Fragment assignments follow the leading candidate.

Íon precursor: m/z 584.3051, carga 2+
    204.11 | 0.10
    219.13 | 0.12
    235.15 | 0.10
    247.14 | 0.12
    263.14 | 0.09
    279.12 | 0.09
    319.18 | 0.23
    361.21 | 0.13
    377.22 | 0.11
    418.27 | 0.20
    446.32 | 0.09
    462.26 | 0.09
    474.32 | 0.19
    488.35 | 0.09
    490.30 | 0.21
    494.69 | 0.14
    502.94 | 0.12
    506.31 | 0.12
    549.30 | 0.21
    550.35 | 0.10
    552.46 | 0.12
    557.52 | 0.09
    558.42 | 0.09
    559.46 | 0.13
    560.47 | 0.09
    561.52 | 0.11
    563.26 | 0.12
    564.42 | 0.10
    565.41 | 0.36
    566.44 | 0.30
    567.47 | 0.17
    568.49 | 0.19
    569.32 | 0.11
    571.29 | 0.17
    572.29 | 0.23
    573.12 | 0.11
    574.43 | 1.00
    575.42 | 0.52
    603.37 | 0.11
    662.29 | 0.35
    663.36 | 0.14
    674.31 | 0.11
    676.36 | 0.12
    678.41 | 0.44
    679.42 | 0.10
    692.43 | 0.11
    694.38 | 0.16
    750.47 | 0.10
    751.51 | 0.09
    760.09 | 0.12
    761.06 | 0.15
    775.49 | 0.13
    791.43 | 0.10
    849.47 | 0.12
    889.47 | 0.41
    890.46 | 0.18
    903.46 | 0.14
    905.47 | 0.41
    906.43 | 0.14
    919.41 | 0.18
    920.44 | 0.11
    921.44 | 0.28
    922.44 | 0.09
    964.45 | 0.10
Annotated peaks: none
Best hit: no peptide assigned

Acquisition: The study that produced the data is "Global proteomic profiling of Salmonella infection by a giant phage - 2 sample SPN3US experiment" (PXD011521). Proteolytic enzyme: trypsin. The data come from LTQ Orbitrap Velos. Fragments were measured at unit resolution, so match them within 0.5 m/z.